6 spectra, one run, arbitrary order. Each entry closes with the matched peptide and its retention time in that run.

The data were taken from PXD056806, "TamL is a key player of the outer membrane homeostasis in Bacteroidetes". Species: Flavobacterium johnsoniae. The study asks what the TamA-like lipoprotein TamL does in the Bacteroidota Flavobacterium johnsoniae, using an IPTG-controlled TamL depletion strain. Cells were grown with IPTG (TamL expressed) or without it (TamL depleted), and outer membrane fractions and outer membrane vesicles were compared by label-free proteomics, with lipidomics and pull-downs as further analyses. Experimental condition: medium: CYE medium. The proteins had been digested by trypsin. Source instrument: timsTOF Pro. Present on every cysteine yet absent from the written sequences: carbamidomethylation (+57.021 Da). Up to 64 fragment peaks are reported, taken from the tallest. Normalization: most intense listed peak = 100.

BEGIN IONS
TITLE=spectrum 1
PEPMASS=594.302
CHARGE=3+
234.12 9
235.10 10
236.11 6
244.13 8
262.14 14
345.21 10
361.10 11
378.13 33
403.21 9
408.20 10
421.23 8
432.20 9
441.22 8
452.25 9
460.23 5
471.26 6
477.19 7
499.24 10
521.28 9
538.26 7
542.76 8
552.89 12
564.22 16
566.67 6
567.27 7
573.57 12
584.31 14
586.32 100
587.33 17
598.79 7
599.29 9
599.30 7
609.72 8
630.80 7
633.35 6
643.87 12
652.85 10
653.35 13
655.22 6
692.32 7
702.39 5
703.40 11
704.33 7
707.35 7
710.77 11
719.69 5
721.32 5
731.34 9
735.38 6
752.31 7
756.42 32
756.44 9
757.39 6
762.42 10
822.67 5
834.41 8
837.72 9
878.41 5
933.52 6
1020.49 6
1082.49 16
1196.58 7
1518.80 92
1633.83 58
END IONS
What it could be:
#1 FDDVSKWFGLPNIDK (prob. 99%)
Peak labels: 244.13 -> y2-H2O+; 262.14 -> y2+; 378.13 -> b3+; 452.25 -> y8++; 471.26 -> y4-H2O+; 477.19 -> b4+; 586.32 -> y5+; 652.85 -> y11++; 653.35 -> y11++ M+1; 692.32 -> b6+; 702.39 -> y12++; 756.42 -> y7+; 878.41 -> b7+; 1082.49 -> b9+; 1518.80 -> y13+; 1633.83 -> y14+
tR = 75.8 min

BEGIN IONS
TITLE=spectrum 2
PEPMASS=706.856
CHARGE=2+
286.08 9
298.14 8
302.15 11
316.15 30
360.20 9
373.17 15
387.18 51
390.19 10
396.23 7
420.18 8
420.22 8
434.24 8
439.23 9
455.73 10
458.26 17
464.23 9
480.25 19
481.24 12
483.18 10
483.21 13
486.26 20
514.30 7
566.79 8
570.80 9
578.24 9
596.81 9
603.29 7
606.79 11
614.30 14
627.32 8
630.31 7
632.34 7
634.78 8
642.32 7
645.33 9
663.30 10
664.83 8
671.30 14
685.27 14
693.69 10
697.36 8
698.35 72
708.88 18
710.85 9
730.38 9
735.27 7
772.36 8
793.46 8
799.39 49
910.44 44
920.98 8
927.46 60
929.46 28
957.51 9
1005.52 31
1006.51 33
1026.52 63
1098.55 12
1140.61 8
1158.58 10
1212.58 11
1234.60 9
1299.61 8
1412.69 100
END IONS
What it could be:
#1 LSDAVQTAFFEGK (prob. 99%)
Peak labels: 298.14 -> b3-H2O+; 316.15 -> b3+; 373.17 -> SDAV internal; 387.18 -> b4+; 458.26 -> a5+; 464.23 -> y8++; 480.25 -> y4+; 486.26 -> b5+; 606.79 -> y11++; 627.32 -> y5+; 697.36 -> b7-H2O+; 698.35 -> y6+; 799.39 -> y7+; 910.44 -> y8-NH3+; 927.46 -> y8+; 1026.52 -> y9+; 1212.58 -> y11+; 1299.61 -> y12+; 1412.69 -> parent+
tR = 62.1 min

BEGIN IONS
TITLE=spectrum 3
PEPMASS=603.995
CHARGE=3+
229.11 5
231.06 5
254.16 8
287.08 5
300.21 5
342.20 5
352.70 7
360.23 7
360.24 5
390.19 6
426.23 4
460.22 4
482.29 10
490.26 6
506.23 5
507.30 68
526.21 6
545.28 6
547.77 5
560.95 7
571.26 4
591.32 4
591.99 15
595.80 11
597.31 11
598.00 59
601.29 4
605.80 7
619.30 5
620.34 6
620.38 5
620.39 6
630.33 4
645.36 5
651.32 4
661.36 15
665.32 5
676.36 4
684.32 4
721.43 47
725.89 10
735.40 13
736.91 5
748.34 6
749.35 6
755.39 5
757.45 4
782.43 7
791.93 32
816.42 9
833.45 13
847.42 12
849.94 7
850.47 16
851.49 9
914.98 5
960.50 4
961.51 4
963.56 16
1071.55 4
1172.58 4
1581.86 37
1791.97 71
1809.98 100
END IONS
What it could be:
#1 EVIFKDDLETIFGKR (prob. 99%)
Peak labels: 229.11 -> b2+; 231.06 -> DD internal; 254.16 -> y4++; 342.20 -> b3+; 360.23 -> y3+; 482.29 -> y8++; 490.26 -> y12+++; 507.30 -> y4+; 545.28 -> b9++; 595.80 -> b10++; 597.31 -> y10++; 598.00 -> parent-H2O+++; 620.39 -> y5+; 661.36 -> y11++; 721.43 -> y6+; 725.89 -> b12++; 782.43 -> y13-H2O++; 833.45 -> y7-NH3+; 847.42 -> b7+; 850.47 -> y7+; 960.50 -> b8+; 963.56 -> y8+; 1071.55 -> b9-H2O+; 1172.58 -> b10-H2O+; 1581.86 -> y13+; 1809.98 -> parent+
tR = 73.3 min

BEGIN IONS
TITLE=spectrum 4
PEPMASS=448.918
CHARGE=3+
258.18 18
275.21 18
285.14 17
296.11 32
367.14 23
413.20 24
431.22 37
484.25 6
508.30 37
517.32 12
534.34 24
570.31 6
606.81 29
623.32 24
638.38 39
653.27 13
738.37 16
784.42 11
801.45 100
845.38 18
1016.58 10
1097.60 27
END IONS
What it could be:
#1 TIDTIYSIYKK (prob. 99%)
Peak labels: 275.21 -> y2+; 431.22 -> b4+; 508.30 -> y8++; 784.42 -> y6-NH3+; 801.45 -> y6+
tR = 50.6 min

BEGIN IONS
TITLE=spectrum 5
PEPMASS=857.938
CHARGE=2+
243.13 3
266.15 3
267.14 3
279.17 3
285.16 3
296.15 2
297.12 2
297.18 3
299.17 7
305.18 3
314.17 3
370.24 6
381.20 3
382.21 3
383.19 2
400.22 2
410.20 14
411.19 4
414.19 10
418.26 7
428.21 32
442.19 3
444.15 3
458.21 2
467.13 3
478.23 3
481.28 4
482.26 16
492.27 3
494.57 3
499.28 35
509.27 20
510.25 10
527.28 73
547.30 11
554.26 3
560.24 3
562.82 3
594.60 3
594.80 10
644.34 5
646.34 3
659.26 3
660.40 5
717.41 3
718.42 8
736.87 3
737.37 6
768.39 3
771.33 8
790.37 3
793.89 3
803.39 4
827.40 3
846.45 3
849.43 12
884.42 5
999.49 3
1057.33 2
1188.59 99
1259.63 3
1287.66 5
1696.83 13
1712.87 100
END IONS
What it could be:
#1 ELANVPNMEGLELASK (prob. 99%)
Peak labels: 243.13 -> b2+; 285.16 -> ANV internal; 299.17 -> LAN internal; 314.17 -> b3+; 400.22 -> a4+; 410.20 -> b4-H2O+; 411.19 -> b4-NH3+; 418.26 -> y4+; 428.21 -> b4+; 499.28 -> a5+; 509.27 -> b5-H2O+; 510.25 -> b5-NH3+; 527.28 -> b5+; 547.30 -> y5+; 594.80 -> y11++; 644.34 -> y12++; 660.40 -> y6+; 717.41 -> y7+; 736.87 -> y14++; 846.45 -> y8+; 849.43 -> parent-NH3++; 1188.59 -> y11+; 1287.66 -> y12+
tR = 69.8 min

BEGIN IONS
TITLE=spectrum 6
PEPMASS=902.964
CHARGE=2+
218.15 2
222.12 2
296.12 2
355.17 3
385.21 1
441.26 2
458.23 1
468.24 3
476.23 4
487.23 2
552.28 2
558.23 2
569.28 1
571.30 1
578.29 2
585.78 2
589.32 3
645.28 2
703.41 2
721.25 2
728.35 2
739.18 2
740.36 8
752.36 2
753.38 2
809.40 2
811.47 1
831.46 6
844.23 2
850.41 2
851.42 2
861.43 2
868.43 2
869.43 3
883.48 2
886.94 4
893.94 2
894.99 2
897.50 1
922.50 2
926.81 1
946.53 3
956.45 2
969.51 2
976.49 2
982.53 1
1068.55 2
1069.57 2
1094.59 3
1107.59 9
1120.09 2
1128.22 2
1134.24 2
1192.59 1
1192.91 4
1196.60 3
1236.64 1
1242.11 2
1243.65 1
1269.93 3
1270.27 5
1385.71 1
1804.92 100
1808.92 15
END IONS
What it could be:
#1 [Gln->pyro-Glu]-QKDLTEYLELLEEAK (prob. 99%)
Peak labels: 218.15 -> y2+; 222.12 -> b2-H2O+; 355.17 -> b3+; 458.23 -> y4-H2O+; 468.24 -> b4+; 476.23 -> y4+; 569.28 -> b5+; 571.30 -> y5-H2O+; 589.32 -> y5+; 831.46 -> y7+; 893.94 -> parent-H2O++; 956.45 -> b8-H2O+; 1107.59 -> y9+; 1236.64 -> y10+; 1804.92 -> parent+
tR = 80.2 min